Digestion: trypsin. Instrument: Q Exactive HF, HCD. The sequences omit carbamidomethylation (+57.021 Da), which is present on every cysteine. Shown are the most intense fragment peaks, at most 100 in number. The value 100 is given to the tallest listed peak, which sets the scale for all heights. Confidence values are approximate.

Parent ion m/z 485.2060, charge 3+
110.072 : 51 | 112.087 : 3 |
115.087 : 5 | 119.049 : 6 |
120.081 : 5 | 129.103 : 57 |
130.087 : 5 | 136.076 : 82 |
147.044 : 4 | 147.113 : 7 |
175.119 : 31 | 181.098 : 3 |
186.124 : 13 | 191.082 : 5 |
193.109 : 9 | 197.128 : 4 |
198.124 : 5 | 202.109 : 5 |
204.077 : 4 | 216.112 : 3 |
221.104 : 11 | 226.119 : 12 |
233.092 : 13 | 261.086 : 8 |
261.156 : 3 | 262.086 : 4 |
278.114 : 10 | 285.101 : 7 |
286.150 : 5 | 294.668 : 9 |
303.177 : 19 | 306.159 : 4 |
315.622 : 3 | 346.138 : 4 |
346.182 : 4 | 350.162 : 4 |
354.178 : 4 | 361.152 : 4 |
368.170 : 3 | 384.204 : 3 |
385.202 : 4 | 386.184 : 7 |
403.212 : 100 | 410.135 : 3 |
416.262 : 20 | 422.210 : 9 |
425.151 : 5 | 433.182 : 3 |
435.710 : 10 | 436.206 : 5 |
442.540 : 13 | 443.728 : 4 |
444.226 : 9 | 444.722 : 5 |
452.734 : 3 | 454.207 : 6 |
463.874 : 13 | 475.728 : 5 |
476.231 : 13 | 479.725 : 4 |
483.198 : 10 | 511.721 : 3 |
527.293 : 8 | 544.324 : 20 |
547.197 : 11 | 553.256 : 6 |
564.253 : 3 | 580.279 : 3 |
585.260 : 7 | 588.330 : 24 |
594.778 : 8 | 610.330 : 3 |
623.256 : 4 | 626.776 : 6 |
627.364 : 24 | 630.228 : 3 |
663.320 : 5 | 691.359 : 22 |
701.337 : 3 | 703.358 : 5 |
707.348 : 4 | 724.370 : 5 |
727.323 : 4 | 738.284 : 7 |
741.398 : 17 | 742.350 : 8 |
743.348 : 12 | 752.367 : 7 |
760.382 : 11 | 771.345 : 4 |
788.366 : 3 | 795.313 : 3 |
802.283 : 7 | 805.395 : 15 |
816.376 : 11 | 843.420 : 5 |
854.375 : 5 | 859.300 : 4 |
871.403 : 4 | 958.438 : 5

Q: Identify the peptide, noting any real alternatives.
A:
1. HM[Oxidation]FDM[Oxidation]GDGKPMR (0.99)

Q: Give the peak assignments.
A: 110.072 -> immonium H | 112.087 -> immonium R-NH3 | 120.081 -> immonium F | 175.119 -> y1 | 202.109 -> y3++ | 221.104 -> b2-CH4SO | 285.101 -> b2 | 286.150 -> y5-NH3++ | 294.668 -> y5++ | 306.159 -> y2 | 368.170 -> b3-CH4SO | 385.202 -> y3-H2O | 386.184 -> y3-NH3 | 403.212 -> y3 | 410.135 -> internal M[Oxidation]FD | 422.210 -> y8-CH4SO++ | 454.207 -> y8++ | 463.874 -> p-CH4SO+++ | 479.725 -> y9-CH4SO++ | 483.198 -> b4-CH4SO | 511.721 -> y9++ | 547.197 -> b4 | 553.256 -> y10-CH4SO++ | 585.260 -> y10++ | 588.330 -> y5 | 703.358 -> y6 | 743.348 -> y7-NH3 | 760.382 -> y7 | 802.283 -> b7-CH4SO | 859.300 -> b8-CH4SO | 958.438 -> y9-CH4SO
Likely also present: YNM[Oxidation]QLQR/2 at m/z 484.73, with 278.114 -> b2 | 303.177 -> y2 | 416.262 -> y3 | 425.151 -> b3 | 544.324 -> y4 | 691.359 -> y5 | 805.395 -> y6